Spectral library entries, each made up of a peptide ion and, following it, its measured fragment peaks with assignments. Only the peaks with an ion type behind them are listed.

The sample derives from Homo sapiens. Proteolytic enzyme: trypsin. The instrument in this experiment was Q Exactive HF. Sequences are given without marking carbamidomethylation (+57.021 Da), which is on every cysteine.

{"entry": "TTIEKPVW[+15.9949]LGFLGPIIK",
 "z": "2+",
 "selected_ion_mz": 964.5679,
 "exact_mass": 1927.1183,
 "mz_array": [147.112,185.092,203.102,215.139,240.134,243.133,258.145,260.196,298.176,316.186,417.234,427.218,445.228,454.262,470.334,527.357,573.324,640.435,742.453,769.448,844.533,957.599,1355.808],
 "intensity_array": [103,153,203,104,450,141,118,95,375,106,91,81,236,89,150,245,81,125,124,217,255,116,999],
 "ion": ["y1","b2-H2O","b2","int(TI)","int(EK-H2O)","int(IE)","int(EK)","y2","b3-H2O","b3","a4","b4-H2O","b4","int(EKPV)","y4","y5","b5","y6","y13++","b7","y8","y9","y12"]}
Assignment confidence: 0.90

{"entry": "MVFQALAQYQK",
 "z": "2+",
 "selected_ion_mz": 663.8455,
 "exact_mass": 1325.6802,
 "mz_array": [101.071,120.081,129.102,136.076,147.113,203.121,231.115,438.234,566.290,637.335,750.422,821.448,932.481,1096.573],
 "intensity_array": [102,999,688,479,290,846,402,185,103,331,319,710,265,397],
 "ion": ["immonium Q","immonium F","y1-H2O","immonium Y","y1","a2","b2","y3","y4","y5","y6","y7","y8-NH3","y9"]}
Assignment confidence: 0.99